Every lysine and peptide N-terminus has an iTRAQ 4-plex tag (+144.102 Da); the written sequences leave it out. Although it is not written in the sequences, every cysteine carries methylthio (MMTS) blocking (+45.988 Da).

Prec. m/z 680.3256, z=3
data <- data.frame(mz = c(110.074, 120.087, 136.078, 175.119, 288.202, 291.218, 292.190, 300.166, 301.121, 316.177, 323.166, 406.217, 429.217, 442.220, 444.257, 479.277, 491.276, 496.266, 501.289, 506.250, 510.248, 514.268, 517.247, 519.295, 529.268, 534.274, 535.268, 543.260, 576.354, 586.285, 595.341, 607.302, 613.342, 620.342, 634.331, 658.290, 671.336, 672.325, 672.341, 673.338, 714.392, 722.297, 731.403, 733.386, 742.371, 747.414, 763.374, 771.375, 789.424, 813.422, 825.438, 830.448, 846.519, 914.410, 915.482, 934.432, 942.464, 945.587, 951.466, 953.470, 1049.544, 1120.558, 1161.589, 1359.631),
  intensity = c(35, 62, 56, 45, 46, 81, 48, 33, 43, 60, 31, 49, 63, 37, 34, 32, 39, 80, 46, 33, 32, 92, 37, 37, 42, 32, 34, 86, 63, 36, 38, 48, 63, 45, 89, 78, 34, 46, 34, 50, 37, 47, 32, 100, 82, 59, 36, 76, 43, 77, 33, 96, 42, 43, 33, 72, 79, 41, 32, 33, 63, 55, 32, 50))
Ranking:
1) GNPTVEAEVYLDNGGM(+15.99)GR (90%)
Elemental formula: C82[13C]3H135N24[15N]O31S
Calculated monoisotopic mass: 2037.9548 Da
Intensity explained: 35%
Backbone bonds with an ion: 8 of 17
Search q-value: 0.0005
Organism: Acidithiobacillus ferrooxidans
Precursor neutral mass: 2037.955 Da
Interpreted peaks: imm Y 136.078 | y1 175.119 | b2 316.177 | y5-CH4SO 429.217 | b4-H2O 496.266 | b4 514.268 | y6-CH4SO 543.260 | b5-H2O 595.341 | b5 613.342 | y7-CH4SO 658.290 | a6 714.392 | y7 722.297 | b6 742.371 | y8-CH4SO 771.375 | b7 813.422 | y9-CH4SO 934.432 | b8 942.464

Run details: The sample comes from Acidithiobacillus ferrooxidans ATCC 53993. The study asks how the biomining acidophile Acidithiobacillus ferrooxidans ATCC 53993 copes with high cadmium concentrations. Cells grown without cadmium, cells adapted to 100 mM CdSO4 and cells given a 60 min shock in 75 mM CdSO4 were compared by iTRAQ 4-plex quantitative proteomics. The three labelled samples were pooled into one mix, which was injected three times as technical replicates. Experimental condition: strain: ATCC 53993; material: cells; itraq mix: control (114), adapted to 100 mM CdSO4 (115), 60 min shock in 75 mM CdSO4 (116). Protein digestion was performed with trypsin. Acquisition was done on TripleTOF 5600.